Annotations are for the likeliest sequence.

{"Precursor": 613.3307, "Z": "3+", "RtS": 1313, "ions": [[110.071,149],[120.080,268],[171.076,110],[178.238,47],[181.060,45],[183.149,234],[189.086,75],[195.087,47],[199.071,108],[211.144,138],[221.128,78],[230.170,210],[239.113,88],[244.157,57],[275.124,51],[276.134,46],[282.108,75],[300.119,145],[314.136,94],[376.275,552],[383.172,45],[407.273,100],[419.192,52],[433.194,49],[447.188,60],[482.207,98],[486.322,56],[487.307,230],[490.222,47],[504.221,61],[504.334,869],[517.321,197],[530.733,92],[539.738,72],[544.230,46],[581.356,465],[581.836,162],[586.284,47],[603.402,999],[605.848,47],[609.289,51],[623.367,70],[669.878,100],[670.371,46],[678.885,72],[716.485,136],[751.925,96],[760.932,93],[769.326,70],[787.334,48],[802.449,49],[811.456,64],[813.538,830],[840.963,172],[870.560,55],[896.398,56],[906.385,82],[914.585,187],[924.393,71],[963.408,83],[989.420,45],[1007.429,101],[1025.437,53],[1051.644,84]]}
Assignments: [(603.402, "y3+"), (504.334, "y2+"), (813.538, "y5+"), (376.275, "y1+"), (120.080, "imm. F"), (183.149, "PI-CO internal"), (487.307, "y2-NH3+"), (230.170, "cleaved tag"), (517.321, "y7-H2O++"), (914.585, "y6+"), (110.071, "imm. H"), (300.119, "b3-H2O+"), (211.144, "PI internal"), (716.485, "y4+"), (199.071, "b2-H2O+"), (1007.429, "b9-H2O+"), (407.273, "y5++"), (751.925, "y11-H2O++"), (760.932, "y11++"), (239.113, "HT internal"), (1051.644, "y7+"), (906.385, "b8-H2O+"), (189.086, "a2+"), (678.885, "y10-NH3++"), (924.393, "b8+"), (623.367, "y9++"), (769.326, "b7-H2O+"), (811.456, "y12++"), (504.221, "b9-H2O++"), (447.188, "b4-H2O+"), (244.157, "y2-NH3++"), (486.322, "y2-H2O+"), (896.398, "a8+"), (1025.437, "b9+"), (275.124, "HH internal"), (609.289, "b11-H2O++"), (433.194, "GHHT internal"), (802.449, "y12-H2O++"), (787.334, "b7+"), (195.087, "GH internal"), (276.134, "FQ internal")]
What it could be:
  ESTFQGHHTPIVQK[TMT6plex] (prob. 99%)
Modified residues: a TMT 6/10/11-plex tag on K14 | Theoretical neutral mass: 1836.9685 Da | Precursor mass error: +0.9 ppm | Cleavages seen: 10 of 13 | Stretches of unproven order: E1-S2, F4-Q5, G6-H7

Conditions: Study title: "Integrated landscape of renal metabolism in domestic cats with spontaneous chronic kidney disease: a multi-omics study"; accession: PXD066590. Species: Felis catus. Recorded for this sample: material: kidney medulla. Peptides were produced with trypsin as the protease. Run on Orbitrap Fusion Lumos.